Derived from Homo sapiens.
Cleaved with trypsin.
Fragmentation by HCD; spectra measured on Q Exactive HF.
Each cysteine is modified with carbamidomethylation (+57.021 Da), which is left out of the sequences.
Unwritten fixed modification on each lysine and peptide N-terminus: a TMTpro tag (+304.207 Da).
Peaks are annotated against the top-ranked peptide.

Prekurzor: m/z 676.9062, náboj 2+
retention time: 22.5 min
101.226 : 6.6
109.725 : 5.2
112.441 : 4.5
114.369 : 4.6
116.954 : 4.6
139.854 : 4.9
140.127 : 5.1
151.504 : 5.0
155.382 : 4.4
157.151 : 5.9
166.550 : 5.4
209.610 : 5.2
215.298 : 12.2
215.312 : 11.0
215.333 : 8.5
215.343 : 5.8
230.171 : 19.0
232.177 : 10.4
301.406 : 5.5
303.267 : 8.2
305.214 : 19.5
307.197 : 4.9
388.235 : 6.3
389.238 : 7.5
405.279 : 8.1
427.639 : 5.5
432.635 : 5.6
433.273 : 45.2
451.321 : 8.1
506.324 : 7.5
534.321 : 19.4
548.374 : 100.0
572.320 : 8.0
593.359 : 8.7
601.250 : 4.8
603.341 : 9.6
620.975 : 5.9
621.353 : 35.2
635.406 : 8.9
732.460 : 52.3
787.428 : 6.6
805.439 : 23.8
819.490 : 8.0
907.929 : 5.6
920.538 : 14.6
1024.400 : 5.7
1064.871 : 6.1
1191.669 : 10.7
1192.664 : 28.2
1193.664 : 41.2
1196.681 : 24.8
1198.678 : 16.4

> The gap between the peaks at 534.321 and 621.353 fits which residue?
The gap amounts to 87.032; the matching residue is serine (S) at residue mass 87.032.

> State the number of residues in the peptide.
Residues: 7.

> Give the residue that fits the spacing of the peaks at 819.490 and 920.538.
Observed 101.048, residue mass 101.048, matched to threonine (T).

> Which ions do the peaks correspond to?
451.32,y1+ +K
548.37,y2+ +P
635.41,y3+ +S
732.46,y4+ +P
819.49,y5+ +S
920.54,y6+ +T
433.27,b1+ +Q
534.32,b2+ +T
621.35,b3+ +S
805.44,b5+ +PS
603.34,b3-H2O+
787.43,b5-H2O+
405.28,a1+
506.32,a2+
593.36,a3+
305.21,cleaved tag

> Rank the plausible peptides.
QTSPSPK [almost certain, 99%]